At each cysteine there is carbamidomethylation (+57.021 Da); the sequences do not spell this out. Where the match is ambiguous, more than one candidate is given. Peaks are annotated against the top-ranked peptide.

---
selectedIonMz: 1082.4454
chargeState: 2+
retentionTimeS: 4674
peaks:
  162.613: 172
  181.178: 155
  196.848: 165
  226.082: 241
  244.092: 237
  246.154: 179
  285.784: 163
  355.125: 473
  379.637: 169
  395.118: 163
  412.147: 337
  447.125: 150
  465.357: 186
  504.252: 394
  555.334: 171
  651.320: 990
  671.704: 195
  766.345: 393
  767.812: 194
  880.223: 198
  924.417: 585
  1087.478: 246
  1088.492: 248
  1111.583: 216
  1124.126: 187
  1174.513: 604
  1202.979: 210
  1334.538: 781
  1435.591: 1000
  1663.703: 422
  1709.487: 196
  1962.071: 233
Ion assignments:
ion	m/z
y2 +AR	246.15
y5 +GSN	504.25
y6 +F	651.32
y7 +D	766.35
y9 +SA	924.42
y10 +Y	1087.48
y11 +S	1174.51
y12 +C	1334.54
y13 +T	1435.59
y15 +DL	1663.70
b2 +EN	244.09
b2-H2O	226.08
b3-H2O	355.13
b4-H2O	412.15
Best hit: ENEGADLTCSYSADFGSNAR, probability 0.99
PTMs: only the fixed ones
Molecular formula: C87H130N26O37S
Monoisotopic mass: 2162.8811 Da
Error: -2.2 ppm
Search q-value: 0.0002
Precursor neutral mass: 2162.876 Da
Order taken from the database: E1-N2, E3-A5, D6-L7, S12-A13, G16-N18, A19-R20

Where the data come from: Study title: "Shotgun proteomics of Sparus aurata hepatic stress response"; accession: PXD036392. This one is from Sparus aurata. Recorded for this sample: material: liver; trial: net handling; time: 45 days. Proteins were subjected to digestion with trypsin. Instrument = Q Exactive.